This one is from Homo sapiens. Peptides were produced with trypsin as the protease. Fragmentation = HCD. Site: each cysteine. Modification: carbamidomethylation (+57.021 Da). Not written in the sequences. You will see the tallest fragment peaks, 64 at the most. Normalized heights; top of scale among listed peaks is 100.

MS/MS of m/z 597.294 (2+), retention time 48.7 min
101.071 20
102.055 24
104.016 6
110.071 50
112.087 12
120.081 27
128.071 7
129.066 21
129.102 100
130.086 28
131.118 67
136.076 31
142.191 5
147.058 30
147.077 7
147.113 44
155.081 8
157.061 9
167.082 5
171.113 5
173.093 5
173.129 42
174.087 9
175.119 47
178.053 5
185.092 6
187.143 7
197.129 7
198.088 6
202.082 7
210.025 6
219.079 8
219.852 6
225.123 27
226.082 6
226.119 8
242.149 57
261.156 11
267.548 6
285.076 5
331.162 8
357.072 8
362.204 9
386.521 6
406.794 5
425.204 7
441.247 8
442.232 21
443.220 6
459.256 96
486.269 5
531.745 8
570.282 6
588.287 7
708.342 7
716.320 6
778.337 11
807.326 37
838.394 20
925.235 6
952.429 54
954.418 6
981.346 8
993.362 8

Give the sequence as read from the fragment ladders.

At charge 2+, a precursor m/z of 597.294 gives a neutral mass of 1192.573 Da.

The y ions, taken from the C-terminus, build up from water plus a proton (19.018):
y1 147.113: +128.095 = K
y2 261.156: +114.043 = N
y3 362.204: +101.048 = T
y4 459.256: +97.052 = P
y? 838.394: +379.138 = an unassigned stretch
y? 952.429: +114.035 = N
Delta (MH+ - last y): 241.15 = a gap consistent with L/I + Q

b-ion series, N-terminus onward, starting at 1.007 (a proton):
b2 242.149: +241.142 = a gap consistent with L/I + Q
b4 443.220: +201.071 = a gap consistent with N + S

Given the precursor mass, the b ion at 443.220 and the y ion at 838.394 break bonds that are 87.03 apart: S
Given the precursor mass, the b ion at 443.220 and the y ion at 459.256 break bonds that are 292.11 apart: a gap consistent with E + Y

Reading, N- to C-terminus: <241.142>NS<292.11>PTNK (unresolved stretches are given as masses).

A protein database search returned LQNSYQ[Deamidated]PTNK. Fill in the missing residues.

LQ weighs 241.143, for the gap of 241.142.
YQ[Deamidated] weighs 292.106, for the gap of 292.11.
Total: 1192.572 Da calculated, 1192.573 Da from the precursor.

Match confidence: near certain
Identified fragments: y1-18 (129.102) | y4 (459.256) | b2 (242.149) | y8 (952.429) | y1 (147.113) | Y immonium (136.076) | y1-17 (130.086) | b2-17 (225.123) | y4-17 (442.232) | y7 (838.394) | Q immonium (101.071) | y2 (261.156) | y3 (362.204) | y9-18^2+ (531.745) | y4-18 (441.247) | precursor-18^2+ (588.287) | b4 (443.220) | y5-18 (570.282)